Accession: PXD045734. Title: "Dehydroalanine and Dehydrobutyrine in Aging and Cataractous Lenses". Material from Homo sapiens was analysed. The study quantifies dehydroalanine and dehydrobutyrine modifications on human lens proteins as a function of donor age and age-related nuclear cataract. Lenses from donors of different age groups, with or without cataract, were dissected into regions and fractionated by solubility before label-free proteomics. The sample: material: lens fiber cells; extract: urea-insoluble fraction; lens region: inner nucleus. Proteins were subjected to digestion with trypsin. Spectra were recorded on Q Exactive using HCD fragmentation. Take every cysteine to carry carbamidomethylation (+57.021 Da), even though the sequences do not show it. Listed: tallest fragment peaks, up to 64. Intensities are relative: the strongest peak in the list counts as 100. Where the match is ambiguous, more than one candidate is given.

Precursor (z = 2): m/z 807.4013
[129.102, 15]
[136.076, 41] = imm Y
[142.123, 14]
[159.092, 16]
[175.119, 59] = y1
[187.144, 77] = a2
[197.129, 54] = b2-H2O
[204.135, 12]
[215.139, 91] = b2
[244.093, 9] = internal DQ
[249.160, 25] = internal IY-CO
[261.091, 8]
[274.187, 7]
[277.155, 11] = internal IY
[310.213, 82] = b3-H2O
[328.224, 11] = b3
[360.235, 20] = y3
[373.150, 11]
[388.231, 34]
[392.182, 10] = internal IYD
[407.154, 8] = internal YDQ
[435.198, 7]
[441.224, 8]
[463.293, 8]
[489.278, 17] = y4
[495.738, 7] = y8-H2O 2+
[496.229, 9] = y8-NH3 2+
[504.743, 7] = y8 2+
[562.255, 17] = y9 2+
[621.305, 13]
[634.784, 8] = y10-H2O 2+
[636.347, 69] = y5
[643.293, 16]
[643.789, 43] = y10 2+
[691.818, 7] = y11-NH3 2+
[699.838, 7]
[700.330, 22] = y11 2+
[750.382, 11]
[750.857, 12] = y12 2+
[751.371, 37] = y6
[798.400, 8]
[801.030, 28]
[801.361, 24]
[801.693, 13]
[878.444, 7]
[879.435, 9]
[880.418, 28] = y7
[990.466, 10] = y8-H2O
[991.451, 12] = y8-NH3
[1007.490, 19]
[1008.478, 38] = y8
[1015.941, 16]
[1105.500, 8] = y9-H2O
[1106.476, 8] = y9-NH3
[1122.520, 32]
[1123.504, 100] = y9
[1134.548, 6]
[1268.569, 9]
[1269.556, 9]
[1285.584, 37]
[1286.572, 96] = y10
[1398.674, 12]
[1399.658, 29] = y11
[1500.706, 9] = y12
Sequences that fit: {"ITIYDQEN[Deamidated]FQ[Deamidated]GKR": "99%"}
Modifications: deamidation on N8 and deamidation on Q10; Elemental formula: C71H108N18O25; Monoisotopic mass: 1612.7733 Da; Mass error: +9.1 ppm; Explained intensity: 73%; Backbone bonds with an ion: 11 of 12; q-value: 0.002; Observed mass: 1612.788 Da